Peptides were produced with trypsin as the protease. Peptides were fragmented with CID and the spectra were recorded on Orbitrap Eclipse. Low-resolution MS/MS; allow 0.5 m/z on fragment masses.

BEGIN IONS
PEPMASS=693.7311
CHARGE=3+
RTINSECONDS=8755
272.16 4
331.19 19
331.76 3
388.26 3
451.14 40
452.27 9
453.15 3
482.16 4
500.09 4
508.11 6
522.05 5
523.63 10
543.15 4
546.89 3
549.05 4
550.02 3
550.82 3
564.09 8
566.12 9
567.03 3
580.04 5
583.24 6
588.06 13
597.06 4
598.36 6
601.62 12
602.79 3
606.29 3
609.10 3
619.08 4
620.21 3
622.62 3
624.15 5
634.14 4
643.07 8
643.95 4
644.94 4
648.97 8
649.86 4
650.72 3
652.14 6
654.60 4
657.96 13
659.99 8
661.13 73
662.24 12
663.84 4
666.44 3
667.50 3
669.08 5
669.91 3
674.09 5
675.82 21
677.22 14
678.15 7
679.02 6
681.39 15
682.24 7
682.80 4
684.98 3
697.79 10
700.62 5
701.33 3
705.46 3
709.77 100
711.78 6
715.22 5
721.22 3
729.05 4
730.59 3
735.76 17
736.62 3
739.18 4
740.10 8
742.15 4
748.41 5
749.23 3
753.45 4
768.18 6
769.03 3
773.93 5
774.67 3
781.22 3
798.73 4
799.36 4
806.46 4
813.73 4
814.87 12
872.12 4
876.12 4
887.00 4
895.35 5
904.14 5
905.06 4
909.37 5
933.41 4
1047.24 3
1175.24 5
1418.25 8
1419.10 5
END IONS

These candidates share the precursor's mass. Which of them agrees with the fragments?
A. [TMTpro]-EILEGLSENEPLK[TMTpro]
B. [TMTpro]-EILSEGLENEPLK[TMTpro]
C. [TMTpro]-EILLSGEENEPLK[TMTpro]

B, sequence [TMTpro]-EILSEGLENEPLK[TMTpro]. Match counts for b and y ions: 10 for A, 14 for B and 11 for C.

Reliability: high, 99%
Labelled peaks: 331.19 (y3²⁺), 451.14 (y1), 452.27 (y1 M+1), 523.63 (b7²⁺), 564.09 (y2), 588.06 (b8²⁺), 643.07 (y3-H2O or b3-NH3), 657.96 (y9-H2O²⁺ or y9-NH3²⁺), 659.99 (b3), 661.13 (y3), 662.24 (y3 M+1), 709.77 (b10²⁺), 814.87 (b12²⁺), 876.12 (b5), 904.14 (y5), 1175.24 (b8)